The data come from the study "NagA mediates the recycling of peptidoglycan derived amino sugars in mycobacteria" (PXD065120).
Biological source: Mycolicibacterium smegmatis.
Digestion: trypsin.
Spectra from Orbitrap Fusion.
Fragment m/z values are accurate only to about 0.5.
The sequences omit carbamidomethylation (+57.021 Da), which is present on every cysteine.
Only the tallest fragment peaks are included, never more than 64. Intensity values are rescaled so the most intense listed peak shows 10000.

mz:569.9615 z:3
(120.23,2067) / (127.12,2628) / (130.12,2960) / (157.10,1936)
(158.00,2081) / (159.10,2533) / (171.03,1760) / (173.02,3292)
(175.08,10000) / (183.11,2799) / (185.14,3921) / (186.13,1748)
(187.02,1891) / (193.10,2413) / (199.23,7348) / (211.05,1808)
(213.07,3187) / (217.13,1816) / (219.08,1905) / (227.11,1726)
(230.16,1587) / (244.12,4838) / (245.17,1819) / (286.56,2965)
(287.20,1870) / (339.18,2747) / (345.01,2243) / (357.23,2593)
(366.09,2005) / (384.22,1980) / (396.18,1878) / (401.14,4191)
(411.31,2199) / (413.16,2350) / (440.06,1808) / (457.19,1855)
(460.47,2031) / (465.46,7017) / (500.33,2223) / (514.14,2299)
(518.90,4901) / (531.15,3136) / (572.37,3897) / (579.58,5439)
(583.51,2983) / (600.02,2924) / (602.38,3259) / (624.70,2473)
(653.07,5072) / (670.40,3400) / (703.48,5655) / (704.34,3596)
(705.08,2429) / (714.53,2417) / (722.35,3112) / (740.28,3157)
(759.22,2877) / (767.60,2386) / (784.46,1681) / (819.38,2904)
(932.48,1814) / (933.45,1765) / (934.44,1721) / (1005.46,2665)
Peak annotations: 120.23 is imm F, 127.12 is a2, 157.10 is y1-H2O, 158.00 is y1-NH3, 175.08 is y1, 339.18 is b4-H2O, 357.23 is b4, 624.70 is b13²⁺, 703.48 is b8, 722.35 is y6, 767.60 is b16²⁺, 819.38 is y7, 1005.46 is y9
Candidate peptides:
1) GPTTFAAGSVPDFAITR (prob. 90%)
Modifications: none
Theoretical neutral mass: 1706.8628 Da
Matched intensity: 23%
Cleavages seen: 6 of 16
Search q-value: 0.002
Protein's organism: Mycolicibacterium smegmatis
Measured neutral mass: 1706.863 Da